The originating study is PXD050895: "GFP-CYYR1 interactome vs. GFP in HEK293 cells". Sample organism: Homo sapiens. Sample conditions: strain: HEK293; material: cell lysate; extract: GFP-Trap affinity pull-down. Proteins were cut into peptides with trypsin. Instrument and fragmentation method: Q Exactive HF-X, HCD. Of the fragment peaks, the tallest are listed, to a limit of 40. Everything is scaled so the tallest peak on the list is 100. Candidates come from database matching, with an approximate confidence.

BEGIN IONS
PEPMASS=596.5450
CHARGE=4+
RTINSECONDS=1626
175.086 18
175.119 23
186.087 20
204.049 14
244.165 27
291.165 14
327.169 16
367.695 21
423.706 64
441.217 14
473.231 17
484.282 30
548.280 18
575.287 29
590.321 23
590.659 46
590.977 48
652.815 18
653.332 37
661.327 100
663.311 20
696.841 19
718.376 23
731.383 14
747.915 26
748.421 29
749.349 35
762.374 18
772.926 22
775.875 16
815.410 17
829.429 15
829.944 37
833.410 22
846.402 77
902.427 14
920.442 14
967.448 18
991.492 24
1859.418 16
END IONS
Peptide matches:
1. LYDRDVASAAPEKAENPAGHGSK (prob. 90%)
PTMs: none; Formula: C101H159N31O36; Calculated mass: 2382.1564 Da; Source protein: Polymerase delta-interacting protein 2 (POLDIP2, Q9Y2S7); Measured neutral mass: 2382.151 Da
Ions assigned:
291.17 → y3
327.17 → y7++
441.22 → y13+++
548.28 → b4
652.82 → y13-NH3++
653.33 → y7
661.33 → y13++
663.31 → b5
696.84 → y14++
762.37 → b6
775.88 → y16++
815.41 → b7-H2O
833.41 → b7
902.43 → b8-H2O
920.44 → b8
967.45 → y10